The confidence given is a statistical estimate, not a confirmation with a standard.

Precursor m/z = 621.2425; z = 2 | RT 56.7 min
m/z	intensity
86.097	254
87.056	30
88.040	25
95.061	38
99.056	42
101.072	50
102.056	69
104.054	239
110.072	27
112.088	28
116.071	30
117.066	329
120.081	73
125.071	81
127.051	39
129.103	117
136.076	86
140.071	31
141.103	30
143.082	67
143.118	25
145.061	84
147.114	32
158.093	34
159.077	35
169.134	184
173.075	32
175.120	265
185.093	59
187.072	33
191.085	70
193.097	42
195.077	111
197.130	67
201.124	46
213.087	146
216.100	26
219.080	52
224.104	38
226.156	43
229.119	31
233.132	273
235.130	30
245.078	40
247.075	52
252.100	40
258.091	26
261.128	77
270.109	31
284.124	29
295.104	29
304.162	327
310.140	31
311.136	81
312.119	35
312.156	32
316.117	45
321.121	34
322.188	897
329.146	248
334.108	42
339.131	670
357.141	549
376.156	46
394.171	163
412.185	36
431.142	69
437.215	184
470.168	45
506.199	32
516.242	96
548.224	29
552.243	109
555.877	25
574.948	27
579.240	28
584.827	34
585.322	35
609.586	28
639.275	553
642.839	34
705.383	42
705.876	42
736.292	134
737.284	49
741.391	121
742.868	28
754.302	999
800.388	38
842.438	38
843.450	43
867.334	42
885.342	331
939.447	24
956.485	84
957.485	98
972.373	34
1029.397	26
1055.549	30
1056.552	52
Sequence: [Gln->pyro-Glu]-QTGSMDSDDFR (confidence 0.99)
Chemical formula: C49H72N14O22S; Backbone bonds with an ion: 9 of 10; Organism: Mus musculus; Measured neutral mass: 1240.470 Da; Order taken from the database: Q1-T2
Assignments: 88.040 imm D | 101.072 imm Q | 104.054 imm M | 112.088 imm R-NH3 | 117.066 internal-GS-CO | 120.081 imm F | 127.051 internal-GS-H2O | 145.061 internal-GS | 158.093 y1-NH3+ | 159.077 internal-TG | 175.120 y1+ | 185.093 a2+ | 191.085 internal-SM-CO | 195.077 b2-H2O+ | 213.087 b2+ | 219.080 internal-SM | 247.075 internal-MD | 252.100 b3-H2O+ | 270.109 b3+ | 311.136 y5-H2O++ | 322.188 y2+ | 329.146 a4+ | 334.108 internal-SMD | 339.131 b4-H2O+ | 357.141 b4+ | 437.215 y3+ | 470.168 b5-H2O+ | 506.199 y9-H2O++ | 552.243 y4+ | 639.275 y5+ | 736.292 y6-H2O+ | 754.302 y6+ | 867.334 y7-H2O+ | 885.342 y7+ | 972.373 y8+ | 1029.397 y9+
Probable second peptide in the scan: M[Oxidation]LDAEDIVNTPKPDER [z=3] - 261.128 b2+ | 304.162 y2+ | 376.156 b3+ | 516.242 y4+ | 741.391 y6+ | 842.438 y7+ | 956.485 y8+ | 1055.549 y9+

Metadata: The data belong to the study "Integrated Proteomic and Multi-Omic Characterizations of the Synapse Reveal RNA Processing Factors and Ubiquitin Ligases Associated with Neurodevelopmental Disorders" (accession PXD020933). Species listed for the study: Homo sapiens and Mus musculus. Sample details: material: cortex; genotype: wild type; treatment: immunoprecipitation with anti-CUL3; time: adult; extract: immunoprecipitate. For digestion, trypsin was used. Acquisition: HCD on Q Exactive.